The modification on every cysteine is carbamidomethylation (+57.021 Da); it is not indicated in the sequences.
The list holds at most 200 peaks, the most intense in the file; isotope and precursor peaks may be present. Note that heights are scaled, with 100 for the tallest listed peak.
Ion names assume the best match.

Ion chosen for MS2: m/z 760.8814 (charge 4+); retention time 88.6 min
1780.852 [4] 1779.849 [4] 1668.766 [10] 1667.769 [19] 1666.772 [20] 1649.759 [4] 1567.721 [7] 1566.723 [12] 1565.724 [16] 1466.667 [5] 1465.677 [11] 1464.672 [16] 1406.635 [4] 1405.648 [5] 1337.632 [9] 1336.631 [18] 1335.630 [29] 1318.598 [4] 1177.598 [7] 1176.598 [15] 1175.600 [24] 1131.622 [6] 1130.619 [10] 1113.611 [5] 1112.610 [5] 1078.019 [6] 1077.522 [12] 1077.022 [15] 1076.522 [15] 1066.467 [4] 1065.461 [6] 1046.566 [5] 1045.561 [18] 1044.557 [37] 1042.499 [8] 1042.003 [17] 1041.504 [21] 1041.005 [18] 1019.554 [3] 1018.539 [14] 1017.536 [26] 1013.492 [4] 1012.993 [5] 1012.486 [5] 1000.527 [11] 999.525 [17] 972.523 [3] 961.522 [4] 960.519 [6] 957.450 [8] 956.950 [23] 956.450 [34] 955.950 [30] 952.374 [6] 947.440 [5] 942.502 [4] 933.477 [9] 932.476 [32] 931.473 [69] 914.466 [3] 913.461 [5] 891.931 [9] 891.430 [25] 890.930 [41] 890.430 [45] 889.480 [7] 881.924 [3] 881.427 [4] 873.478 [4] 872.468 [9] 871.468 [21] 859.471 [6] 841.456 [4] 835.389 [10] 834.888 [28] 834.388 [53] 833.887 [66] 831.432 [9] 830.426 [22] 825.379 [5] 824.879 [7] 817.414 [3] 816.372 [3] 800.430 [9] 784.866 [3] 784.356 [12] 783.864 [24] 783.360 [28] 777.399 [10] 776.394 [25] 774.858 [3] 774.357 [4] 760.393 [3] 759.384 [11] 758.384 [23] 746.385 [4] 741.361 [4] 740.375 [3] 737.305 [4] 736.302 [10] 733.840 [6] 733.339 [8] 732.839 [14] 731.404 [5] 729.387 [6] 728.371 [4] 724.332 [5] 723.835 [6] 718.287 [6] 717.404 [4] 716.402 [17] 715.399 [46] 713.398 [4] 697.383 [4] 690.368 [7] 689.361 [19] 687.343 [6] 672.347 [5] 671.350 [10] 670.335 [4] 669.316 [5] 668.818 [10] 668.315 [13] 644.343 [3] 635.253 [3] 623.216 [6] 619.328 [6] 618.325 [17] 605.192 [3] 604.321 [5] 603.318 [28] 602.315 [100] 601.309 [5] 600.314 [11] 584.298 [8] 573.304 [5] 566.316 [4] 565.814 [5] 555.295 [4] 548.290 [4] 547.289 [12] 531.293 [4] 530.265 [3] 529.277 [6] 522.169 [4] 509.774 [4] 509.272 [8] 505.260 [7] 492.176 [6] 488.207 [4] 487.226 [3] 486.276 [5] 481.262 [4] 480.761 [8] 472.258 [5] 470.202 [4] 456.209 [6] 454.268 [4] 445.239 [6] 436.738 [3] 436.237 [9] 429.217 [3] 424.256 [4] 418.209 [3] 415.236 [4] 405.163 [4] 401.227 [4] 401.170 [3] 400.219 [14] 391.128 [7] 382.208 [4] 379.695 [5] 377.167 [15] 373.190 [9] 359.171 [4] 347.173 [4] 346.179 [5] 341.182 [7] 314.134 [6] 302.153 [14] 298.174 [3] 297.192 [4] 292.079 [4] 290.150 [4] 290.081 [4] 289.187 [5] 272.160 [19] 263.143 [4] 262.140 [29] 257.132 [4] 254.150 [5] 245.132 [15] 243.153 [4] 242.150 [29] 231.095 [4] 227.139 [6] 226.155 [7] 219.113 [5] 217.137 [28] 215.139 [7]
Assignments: 262.140: y2, 377.167: y3, 505.260: y4, 602.315: y5, 715.399: y6, 830.426: y7, 931.473: y8, 1044.557: y9, 1175.600: y10, 1335.630: y11, 668.315: y11²⁺, 1464.672: y12, 732.839: y12²⁺, 1565.724: y13, 783.360: y13²⁺, 1666.772: y14, 833.887: y14²⁺, 1779.849: y15, 890.430: y15²⁺, 955.950: y16²⁺, 1012.486: y17²⁺, 1041.005: y18²⁺, 1076.522: y19²⁺, 272.160: b3, 400.219: b4, 547.289: b5, 618.325: b6, 689.361: b7, 776.394: b8, 889.480: b9, 960.519: b10, 1017.536: b11, 1130.619: b12, 584.298: y5-H2O, 697.383: y6-H2O, 913.461: y8-H2O, 1318.598: y11-NH3, 723.835: y12-H2O²⁺, 774.357: y13-H2O²⁺, 824.879: y14-H2O²⁺, 881.427: y15-H2O²⁺, 947.440: y16-NH3²⁺, 254.150: b3-H2O, 382.208: b4-H2O, 529.277: b5-H2O, 530.265: b5-NH3, 600.314: b6-H2O, 671.350: b7-H2O, 758.384: b8-H2O, 871.468: b9-H2O, 942.502: b10-H2O, 999.525: b11-H2O, 1112.610: b12-H2O, 215.139: internal IT, 217.137: internal LM-CO, 219.113: internal FA, 226.155: internal PK, 231.095: internal TE, 242.150: internal LQ, 245.132: internal LM, 290.081: internal EC, 290.150: internal FAA, 292.079: internal CM, 302.153: internal GLM, 341.182: internal PKD, 346.179: internal MIT, 347.173: internal QFA, 373.190: internal AGLM, 391.128: internal TEC, 405.163: internal CMI, 415.236: internal GLMI, 418.209: internal QFAA, 454.268: internal DLPK, 456.209: internal PKDD, 492.176: internal TTEC, 522.169: internal TECM, 243.153: internal LQ M+1, 263.143: y2 M+1, 401.227: b4 M+1, 548.290: b5 M+1, 601.309: b6-H2O M+1, 603.318: y5 M+1, 604.321: y5 M+2, 619.328: b6 M+1, 668.818: y11²⁺ M+1, 669.316: y11²⁺ M+2, 672.347: b7-H2O M+1, 690.368: b7 M+1, 716.402: y6 M+1, 717.404: y6 M+2, 724.332: y12-H2O²⁺ M+1, 733.339: y12²⁺ M+1, 733.840: y12²⁺ M+2, 759.384: b8-H2O M+1, 760.393: b8-H2O M+2, 774.858: y13-H2O²⁺ M+1, 777.399: b8 M+1, 783.864: y13²⁺ M+1, 784.356: y13²⁺ M+2, 784.866: y13²⁺ M+3, 825.379: y14-H2O²⁺ M+1, 831.432: y7 M+1, 834.388: y14²⁺ M+1, 834.888: y14²⁺ M+2, 835.389: y14²⁺ M+3, 872.468: b9-H2O M+1, 873.478: b9-H2O M+2, 881.924: y15-H2O²⁺ M+1, 890.930: y15²⁺ M+1, 891.430: y15²⁺ M+2, 891.931: y15²⁺ M+3, 914.466: y8-H2O M+1, 932.476: y8 M+1, 933.477: y8 M+2, 956.450: y16²⁺ M+1, 956.950: y16²⁺ M+2, 957.450: y16²⁺ M+3, 961.522: b10 M+1, 1000.527: b11-H2O M+1, 1012.993: y17²⁺ M+1, 1013.492: y17²⁺ M+2, 1018.539: b11 M+1, 1019.554: b11 M+2, 1041.504: y18²⁺ M+1, 1042.003: y18²⁺ M+2, 1042.499: y18²⁺ M+3, 1045.561: y9 M+1, 1046.566: y9 M+2, 1077.022: y19²⁺ M+1, 1077.522: y19²⁺ M+2, 1078.019: y19²⁺ M+3, 1113.611: b12-H2O M+1, 1131.622: b12 M+1, 1176.598: y10 M+1, 1177.598: y10 M+2, 1336.631: y11 M+1, 1337.632: y11 M+2, 1465.677: y12 M+1, 1466.667: y12 M+2, 1566.723: y13 M+1, 1567.721: y13 M+2, 1667.769: y14 M+1, 1668.766: y14 M+2, 1780.852: y15 M+1
Likeliest peptide: SALQFAASIAGLMITTECMITDLPKDDK, probability 0.99
PTMs: only the fixed ones | Monoisotopic mass: 3039.4967 Da | Backbone bonds with an ion: 24 of 27 | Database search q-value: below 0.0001

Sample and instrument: Sampled organism(s): Photorhabdus laumondii. Enzymatic digestion was performed using trypsin. Source instrument: Q Exactive.